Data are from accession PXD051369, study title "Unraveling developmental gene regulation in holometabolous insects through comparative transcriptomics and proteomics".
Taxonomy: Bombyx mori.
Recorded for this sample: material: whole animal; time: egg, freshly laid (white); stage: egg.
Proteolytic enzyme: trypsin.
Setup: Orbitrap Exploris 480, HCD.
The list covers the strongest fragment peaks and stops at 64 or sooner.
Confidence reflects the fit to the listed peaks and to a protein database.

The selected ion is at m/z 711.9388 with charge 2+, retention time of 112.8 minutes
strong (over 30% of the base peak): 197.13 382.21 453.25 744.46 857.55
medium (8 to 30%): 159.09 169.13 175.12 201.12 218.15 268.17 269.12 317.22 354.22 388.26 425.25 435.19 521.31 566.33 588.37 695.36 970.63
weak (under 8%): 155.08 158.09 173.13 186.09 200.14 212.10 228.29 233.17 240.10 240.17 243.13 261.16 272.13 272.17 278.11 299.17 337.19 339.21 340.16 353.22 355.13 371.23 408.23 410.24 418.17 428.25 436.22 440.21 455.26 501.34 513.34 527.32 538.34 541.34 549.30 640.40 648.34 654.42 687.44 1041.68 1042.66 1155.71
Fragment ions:
y2+: 218.15
y3+: 317.22
y4+: 388.26
y5+: 501.34
y6+: 588.37
y7+: 687.44
y8+: 744.46
y9+: 857.55
y10+: 970.63
y11+: 1041.68
y12+: 1155.71
b2+: 197.13
b3+: 268.17
b4+: 382.21
b5+: 453.25
b6+: 566.33
y2-H2O+: 200.14
y2-NH3+: 201.12
y4-NH3+: 371.23
b5-NH3+: 436.22
b6-NH3+: 549.30
a2+: 169.13
a3+: 240.17
a4+: 354.22
a5+: 425.25
a6+: 538.34
int. AN-CO: 158.09
int. AN: 186.09
int. NAI: 299.17
Peptide call: [Delta:H(2)C(2)]-LGANAILGVSLAVAK, 0.90
Modified residues: an acetaldehyde adduct on the N-terminus | Explained intensity: 71% | Bonds covered: 12 of 14 | Observed mass: 1421.863 Da | Residues the ladder does not order: L1-G2, A14-K15